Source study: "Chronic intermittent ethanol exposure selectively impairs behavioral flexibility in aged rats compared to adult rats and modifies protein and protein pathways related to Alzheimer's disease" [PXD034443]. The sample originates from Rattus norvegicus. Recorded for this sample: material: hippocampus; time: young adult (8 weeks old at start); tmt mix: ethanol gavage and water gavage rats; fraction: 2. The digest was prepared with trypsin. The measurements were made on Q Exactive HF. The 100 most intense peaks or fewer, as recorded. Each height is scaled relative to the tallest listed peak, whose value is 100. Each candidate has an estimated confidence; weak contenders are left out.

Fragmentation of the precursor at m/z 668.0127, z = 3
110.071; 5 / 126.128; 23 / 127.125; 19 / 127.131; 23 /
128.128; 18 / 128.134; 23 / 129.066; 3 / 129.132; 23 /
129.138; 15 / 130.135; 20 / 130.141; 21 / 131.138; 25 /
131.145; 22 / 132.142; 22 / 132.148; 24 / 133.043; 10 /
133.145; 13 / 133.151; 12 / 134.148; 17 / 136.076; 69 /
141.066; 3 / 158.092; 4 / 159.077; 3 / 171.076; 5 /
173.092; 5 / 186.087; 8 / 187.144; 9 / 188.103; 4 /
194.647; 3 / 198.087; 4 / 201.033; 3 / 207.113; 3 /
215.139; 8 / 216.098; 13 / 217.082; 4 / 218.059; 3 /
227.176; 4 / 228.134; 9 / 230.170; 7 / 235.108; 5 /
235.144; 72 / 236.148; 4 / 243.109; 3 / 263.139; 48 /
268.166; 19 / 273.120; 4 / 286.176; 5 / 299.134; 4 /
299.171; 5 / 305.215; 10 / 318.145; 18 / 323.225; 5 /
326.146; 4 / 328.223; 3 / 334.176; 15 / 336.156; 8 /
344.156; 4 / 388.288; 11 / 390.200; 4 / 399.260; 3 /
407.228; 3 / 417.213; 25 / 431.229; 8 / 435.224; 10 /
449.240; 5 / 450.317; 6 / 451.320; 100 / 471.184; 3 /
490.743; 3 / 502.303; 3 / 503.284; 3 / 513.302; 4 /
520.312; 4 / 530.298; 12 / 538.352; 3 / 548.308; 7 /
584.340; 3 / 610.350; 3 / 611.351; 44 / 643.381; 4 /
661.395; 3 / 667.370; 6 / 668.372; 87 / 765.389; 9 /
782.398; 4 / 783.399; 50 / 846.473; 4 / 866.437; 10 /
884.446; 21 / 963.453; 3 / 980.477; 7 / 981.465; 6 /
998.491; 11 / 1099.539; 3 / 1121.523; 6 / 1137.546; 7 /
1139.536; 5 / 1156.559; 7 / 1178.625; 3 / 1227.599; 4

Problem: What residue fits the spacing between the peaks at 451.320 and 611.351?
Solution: Gap of 160.031 observed, consistent with residue mass 160.031 for cysteine (C) with carbamidomethylation.

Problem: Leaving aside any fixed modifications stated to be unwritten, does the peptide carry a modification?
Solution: Yes, the peptide carries carbamidomethylation on C15 and a TMTpro tag on K16.

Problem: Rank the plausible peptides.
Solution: VYATILNAGTNTDGC(+57.02)K(+304.21) (confidence 99%)

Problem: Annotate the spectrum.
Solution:
126.128: reporter
127.125: reporter
127.131: reporter
128.128: reporter
128.134: reporter
129.066: int AG
129.132: reporter
129.138: reporter
130.135: reporter
130.141: reporter
131.138: reporter
131.145: reporter
132.142: reporter
132.148: reporter
133.043: immonium C(cam)
133.145: reporter
133.151: reporter
134.148: reporter
136.076: immonium Y
141.066: int GT-18
158.092: int NA-28
159.077: int GT
173.092: int AT
186.087: int NA
187.144: int TI-28
188.103: int TN-28
198.087: int TN-18
207.113: int YA-28
215.139: int TI
216.098: int TN
217.082: int TD
218.059: int GC(+57.02)
227.176: int IL
228.134: int LN
235.108: int YA
235.144: a2
236.148: a2 13C
243.109: int NAG
263.139: b2
268.166: int ATI-18
273.120: int GTN
286.176: int ATI
299.171: int LNA
305.215: cleaved tag
318.145: int YAT-18
328.223: int TIL
334.176: b3
336.156: int YAT
344.156: int NAGT
399.260: int ATIL
407.228: a4
417.213: b4-18
435.224: b4
449.240: int YATI
451.320: y1
490.743: y6-18^2+
520.312: a5
530.298: b5-18
548.308: b5
611.351: y2
643.381: b6-18
661.395: b6
765.389: y4-18
783.399: y4
846.473: b8
866.437: y5-18
884.446: y5
980.477: y6-18
981.465: y6-17
998.491: y6
1099.539: y7
1139.536: y8-17
1156.559: y8
1227.599: y9

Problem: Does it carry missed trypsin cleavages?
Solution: It has none.

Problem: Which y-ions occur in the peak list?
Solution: y1, y2, y4, y5, y6, y7, y8 and y9.

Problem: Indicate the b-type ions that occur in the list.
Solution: b2, b3, b4, b5, b6 and b8.

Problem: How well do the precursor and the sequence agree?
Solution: Using the theoretical m/z of 668.0127, one obtains an error of 0.0 ppm.